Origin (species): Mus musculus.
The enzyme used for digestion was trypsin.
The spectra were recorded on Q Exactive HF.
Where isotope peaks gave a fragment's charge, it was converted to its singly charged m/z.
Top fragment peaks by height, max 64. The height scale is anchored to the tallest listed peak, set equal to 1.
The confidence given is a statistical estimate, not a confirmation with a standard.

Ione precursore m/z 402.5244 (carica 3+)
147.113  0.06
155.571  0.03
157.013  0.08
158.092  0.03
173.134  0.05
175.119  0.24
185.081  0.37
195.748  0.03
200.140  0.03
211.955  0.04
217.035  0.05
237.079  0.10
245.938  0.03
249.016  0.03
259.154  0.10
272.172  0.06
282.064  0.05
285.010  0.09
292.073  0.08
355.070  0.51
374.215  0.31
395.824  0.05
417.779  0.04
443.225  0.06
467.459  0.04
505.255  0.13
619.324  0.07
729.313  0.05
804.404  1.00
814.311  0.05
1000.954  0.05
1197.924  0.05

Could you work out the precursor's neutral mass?
It comes to 1204.551 Da, via (m/z − 1.00728) × 3.

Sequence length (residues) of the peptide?
11 residues in total.

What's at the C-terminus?
The residue is arginine (R).

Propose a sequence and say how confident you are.
AKGDAEEMAQR
Est. probability: 0.99

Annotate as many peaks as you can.
- 158.092: y1-NH3
- 175.119: y1
- 200.140: b2
- 374.215: y3
- 443.225: b5
- 505.255: y4

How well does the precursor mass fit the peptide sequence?
Against the calculated m/z of 402.5242, the error is +0.6 ppm.

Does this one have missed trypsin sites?
1, located after K2.

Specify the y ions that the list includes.
y1, y3 and y4.

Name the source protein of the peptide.
Band 4.1-like protein 2 (Epb41l2, O70318), residues 124 to 134.